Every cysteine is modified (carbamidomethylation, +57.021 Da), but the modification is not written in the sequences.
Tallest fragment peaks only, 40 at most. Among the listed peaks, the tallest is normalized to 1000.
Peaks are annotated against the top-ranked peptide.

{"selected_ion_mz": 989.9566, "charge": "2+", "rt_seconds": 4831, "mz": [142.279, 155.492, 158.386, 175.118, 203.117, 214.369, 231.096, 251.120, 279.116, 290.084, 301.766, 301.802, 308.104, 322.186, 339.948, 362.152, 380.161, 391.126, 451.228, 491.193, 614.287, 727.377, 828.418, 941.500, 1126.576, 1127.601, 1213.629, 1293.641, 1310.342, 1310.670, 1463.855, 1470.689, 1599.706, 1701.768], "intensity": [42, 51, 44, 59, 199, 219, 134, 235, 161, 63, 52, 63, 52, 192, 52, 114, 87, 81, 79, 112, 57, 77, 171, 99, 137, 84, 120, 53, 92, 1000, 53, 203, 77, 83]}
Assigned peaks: y1 = 175.12, y2 = 322.19, y3 = 451.23, y4 = 614.29, y5 = 727.38, y6 = 828.42, y7 = 941.50, y9 = 1126.58, y10 = 1213.63, y11 = 1310.67, y12 = 1470.69, y13 = 1599.71, b2 = 279.12, b3 = 380.16, y11-NH3 = 1293.64, b3-H2O = 362.15, b4-H2O = 491.19, a2 = 251.12, TE internal = 231.10, TEC internal = 391.13
Best candidate: FMTECPSGQLTLYEFR
Reliability: 99%
Alternative assignments: nothing close
Modified residues: only the fixed ones
Precursor mass error: +1.1 ppm
Backbone bonds with an ion: 13 of 15
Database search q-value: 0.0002
Observed mass: 1977.899 Da
Residues whose order the peaks leave open: F1-M2, G8-Q9

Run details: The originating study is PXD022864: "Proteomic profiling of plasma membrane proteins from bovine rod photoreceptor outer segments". The study covers Bos taurus and Mus musculus. Cleaved with trypsin. MS2 spectra: HCD, acquired on Q Exactive HF.